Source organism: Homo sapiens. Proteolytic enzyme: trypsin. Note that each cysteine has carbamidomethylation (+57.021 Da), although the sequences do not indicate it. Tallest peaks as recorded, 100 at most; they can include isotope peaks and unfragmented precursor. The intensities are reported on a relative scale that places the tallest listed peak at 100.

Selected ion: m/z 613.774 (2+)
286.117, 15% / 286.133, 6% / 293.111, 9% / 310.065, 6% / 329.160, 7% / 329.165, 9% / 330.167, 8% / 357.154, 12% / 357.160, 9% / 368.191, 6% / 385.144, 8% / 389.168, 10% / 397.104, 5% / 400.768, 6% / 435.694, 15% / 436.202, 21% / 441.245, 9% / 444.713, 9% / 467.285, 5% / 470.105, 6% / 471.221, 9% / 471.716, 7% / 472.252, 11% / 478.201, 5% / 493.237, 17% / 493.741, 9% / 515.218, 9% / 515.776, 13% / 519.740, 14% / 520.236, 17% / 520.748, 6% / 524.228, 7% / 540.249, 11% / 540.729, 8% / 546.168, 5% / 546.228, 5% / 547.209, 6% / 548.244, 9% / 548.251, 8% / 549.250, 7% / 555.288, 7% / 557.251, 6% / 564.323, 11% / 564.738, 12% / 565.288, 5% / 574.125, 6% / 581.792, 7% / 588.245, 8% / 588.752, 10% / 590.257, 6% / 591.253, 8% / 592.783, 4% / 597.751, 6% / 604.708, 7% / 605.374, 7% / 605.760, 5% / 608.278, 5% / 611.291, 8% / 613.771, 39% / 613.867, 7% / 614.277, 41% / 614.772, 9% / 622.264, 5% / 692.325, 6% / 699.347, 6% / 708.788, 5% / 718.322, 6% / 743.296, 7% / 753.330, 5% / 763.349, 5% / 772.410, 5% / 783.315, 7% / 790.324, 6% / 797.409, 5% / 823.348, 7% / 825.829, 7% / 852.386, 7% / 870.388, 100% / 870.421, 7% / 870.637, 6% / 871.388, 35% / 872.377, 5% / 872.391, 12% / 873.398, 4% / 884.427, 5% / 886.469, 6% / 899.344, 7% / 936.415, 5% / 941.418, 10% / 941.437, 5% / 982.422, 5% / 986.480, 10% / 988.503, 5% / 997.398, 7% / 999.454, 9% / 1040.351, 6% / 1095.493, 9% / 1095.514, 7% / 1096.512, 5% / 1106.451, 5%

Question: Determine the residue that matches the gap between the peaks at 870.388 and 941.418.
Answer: For a gap of 71.030, the match is alanine (A), with residue mass 71.037.

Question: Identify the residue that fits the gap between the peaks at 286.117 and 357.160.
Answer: The gap equals 71.043 and corresponds to alanine (A), which has a residue mass of 71.037.

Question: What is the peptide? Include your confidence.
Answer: MGPAPGQGLY(ph)R
Conf.: 0.99
Competing matches: none found

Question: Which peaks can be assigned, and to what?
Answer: 286.117 b3 | 329.165 a4 | 357.160 b4 | 435.694 y7^2+ | 436.202 b5-H2O | 471.221 y8^2+ | 519.740 y9^2+ | 520.236 y9^2+ 13C | 548.251 y10^2+ | 588.245 y4 | 613.771 precursor^2+ | 614.277 precursor^2+ 13C | 622.264 b7-NH3 | 870.388 y7 | 871.388 y7 13C | 872.391 y7 13C2 | 873.398 y7 13C3 | 941.418 y8 | 1095.493 y10

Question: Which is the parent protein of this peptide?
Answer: SWI/SNF-related matrix-associated actin-dependent regulator of chromatin subfamily D member 1 (SMARCD1, Q96GM5), residues 40 to 50.

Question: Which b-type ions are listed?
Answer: b3 and b4.

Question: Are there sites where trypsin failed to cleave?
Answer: Zero missed sites.

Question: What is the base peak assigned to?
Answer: m/z 870.388 represents y7, namely the last 7 residues (PGQGLYR), charge 1+.